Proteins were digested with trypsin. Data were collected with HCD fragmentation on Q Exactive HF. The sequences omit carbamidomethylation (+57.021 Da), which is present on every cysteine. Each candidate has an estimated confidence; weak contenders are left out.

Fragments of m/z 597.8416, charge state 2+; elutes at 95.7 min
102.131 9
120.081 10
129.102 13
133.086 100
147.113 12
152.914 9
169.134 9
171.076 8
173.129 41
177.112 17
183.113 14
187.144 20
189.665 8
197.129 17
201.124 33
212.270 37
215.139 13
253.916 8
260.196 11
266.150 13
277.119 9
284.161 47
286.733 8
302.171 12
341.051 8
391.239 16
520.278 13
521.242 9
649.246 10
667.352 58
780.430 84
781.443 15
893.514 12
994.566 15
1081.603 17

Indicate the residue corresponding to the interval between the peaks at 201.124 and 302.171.
The difference is 101.047, which corresponds to threonine (T), residue mass 101.048.

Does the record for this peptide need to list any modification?
No modification to report.

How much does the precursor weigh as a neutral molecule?
Mass (neutral) 1193.669 Da, computed as (m/z − 1.00728) × 2.

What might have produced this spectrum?
ISTIIFEMLK
Probability: 99%

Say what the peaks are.
780.43 → y6
667.35 → y5
284.16 → b3-H2O
173.13 → a2
201.12 → b2
187.14 → internal TI-CO
197.13 → internal TI-H2O
1081.60 → y9
391.24 → y3
994.57 → y8
183.11 → b2-H2O
520.28 → y4
215.14 → internal TI
129.10 → y1-H2O
302.17 → b3
147.11 → y1
893.51 → y7
260.20 → y2
120.08 → imm(F)
521.24 → internal IFEM
277.12 → internal FE

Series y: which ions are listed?
y1, y2, y3, y4, y5, y6, y7, y8 and y9.